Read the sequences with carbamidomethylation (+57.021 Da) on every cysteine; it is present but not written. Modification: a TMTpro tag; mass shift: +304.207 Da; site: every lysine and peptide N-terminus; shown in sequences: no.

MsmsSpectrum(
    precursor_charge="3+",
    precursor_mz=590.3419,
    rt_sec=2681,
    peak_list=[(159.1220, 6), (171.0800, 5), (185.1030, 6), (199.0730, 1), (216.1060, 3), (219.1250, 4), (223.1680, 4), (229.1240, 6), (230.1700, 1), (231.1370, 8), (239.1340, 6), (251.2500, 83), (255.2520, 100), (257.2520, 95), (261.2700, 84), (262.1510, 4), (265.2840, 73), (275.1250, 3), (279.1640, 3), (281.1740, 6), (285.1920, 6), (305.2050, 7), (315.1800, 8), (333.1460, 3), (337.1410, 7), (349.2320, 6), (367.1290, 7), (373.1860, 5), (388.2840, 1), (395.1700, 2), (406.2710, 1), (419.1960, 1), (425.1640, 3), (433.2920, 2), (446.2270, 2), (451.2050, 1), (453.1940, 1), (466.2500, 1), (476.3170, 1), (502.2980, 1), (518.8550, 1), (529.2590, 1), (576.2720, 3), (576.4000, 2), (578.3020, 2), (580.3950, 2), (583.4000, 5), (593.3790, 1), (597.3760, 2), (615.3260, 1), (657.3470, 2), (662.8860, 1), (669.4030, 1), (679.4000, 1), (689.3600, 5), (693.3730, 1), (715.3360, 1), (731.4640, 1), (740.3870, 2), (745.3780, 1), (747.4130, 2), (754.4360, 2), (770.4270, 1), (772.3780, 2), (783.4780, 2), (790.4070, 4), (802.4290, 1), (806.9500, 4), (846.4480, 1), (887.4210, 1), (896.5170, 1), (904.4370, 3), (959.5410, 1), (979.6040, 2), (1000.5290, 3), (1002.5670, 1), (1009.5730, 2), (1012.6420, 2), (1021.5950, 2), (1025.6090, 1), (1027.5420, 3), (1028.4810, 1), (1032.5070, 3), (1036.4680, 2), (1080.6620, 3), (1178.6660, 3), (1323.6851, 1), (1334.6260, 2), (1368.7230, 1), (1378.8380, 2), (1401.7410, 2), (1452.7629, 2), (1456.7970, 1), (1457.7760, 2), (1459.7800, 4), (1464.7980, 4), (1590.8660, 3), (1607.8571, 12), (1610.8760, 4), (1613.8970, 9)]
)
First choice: KQNTLGQESR
Posterior probability: 90%
Chemical formula: C62[13C]14H131N19[15N]4O24
Bonds covered: 7 of 9
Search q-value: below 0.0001
Residues the ladder does not order: G6-Q7, S9-R10
Fragment matches:
mz,ion
262.15,y2
576.27,y5
689.36,y6
790.41,y7
904.44,y8
1032.51,y9
433.29,b2^2
979.60,b3
1080.66,b4
597.38,b5^2
1378.84,b7
754.44,b8^2
373.19,y3-H2O
887.42,y8-NH3

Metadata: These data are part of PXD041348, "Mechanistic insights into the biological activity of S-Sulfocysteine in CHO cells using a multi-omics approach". The biological source of the sample is Cricetulus griseus. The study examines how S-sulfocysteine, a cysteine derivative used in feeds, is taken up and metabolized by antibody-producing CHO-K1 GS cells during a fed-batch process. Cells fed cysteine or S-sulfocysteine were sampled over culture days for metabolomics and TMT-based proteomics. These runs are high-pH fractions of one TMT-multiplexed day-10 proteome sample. Experimental condition: run type: fraction series; strain: CHO-K1 GS; material: cells; extract: tryptic peptides, high pH reversed-phase fraction; fraction: fraction 3. Protease used: trypsin. Instrument = timsTOF Pro.